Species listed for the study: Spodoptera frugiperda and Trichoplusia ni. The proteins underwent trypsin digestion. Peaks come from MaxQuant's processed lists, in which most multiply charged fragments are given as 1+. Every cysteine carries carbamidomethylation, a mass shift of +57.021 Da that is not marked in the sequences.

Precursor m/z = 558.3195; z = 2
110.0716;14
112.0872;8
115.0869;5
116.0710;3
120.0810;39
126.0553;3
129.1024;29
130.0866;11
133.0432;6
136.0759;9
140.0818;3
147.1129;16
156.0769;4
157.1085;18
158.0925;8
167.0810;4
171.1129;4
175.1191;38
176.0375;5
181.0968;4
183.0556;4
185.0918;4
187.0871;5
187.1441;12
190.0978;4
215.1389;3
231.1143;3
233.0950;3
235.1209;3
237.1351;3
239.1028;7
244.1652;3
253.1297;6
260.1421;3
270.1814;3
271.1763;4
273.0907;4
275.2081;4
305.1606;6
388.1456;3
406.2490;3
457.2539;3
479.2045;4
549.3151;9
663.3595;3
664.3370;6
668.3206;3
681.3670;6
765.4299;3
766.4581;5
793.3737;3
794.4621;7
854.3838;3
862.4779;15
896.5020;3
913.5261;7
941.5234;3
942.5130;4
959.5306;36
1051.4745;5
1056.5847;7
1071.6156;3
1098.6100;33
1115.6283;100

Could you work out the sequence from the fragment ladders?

Given a precursor m/z of 558.3195 and a charge of 2+, the neutral mass equals 1114.624 Da.

y series, C-terminal residue first, counted from water plus a proton (19.018):
y1 175.1191: +156.1013 = R
y(n) 765.4299: +590.3108 = an unassigned stretch
y(n) 862.4779: +97.0480 = P
y(n) 959.5306: +97.0527 = P
MH+ exceeds the last y ion by 156.10, corresponding to R

The b ions, taken from the N-terminus, build up from a proton (1.007):
b(n) 681.3670: +680.3597 = an unassigned stretch
b(n) 794.4621: +113.0951 = L/I
b(n) 941.5234: +147.0613 = F
Last b ion to MH+ minus water: 156.10 = R

The complement of y 765.4299 lies 330.16 from b 681.3670: an unassigned stretch

Combined: RPP[330.16]LFR. These steps give only the mass of each gap. Read L as L or I.

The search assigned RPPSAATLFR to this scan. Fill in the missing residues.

SAAT weighs 330.154, for the gap of 330.16.
Its calculated mass is 1114.625 Da, and the precursor gives 1114.624.

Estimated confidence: 99%
Fragment assignments:
- precursor, 1115.6283
- imm. F, 120.0810
- y1, 175.1191
- y9, 959.5306
- y1-H2O, 157.1085
- y8, 862.4779
- precursor-H2O++, 549.3151
- y1-NH3, 158.0925
- imm. R-NH3, 112.0872
- b8, 794.4621
- a9, 913.5261
- y2-NH3, 305.1606
- b7, 681.3670
- b7-NH3, 664.3370
- a8, 766.4581
- y9-NH3, 942.5130
- b7-H2O, 663.3595
- b9, 941.5234
- y7, 765.4299
- b2-NH3, 237.1351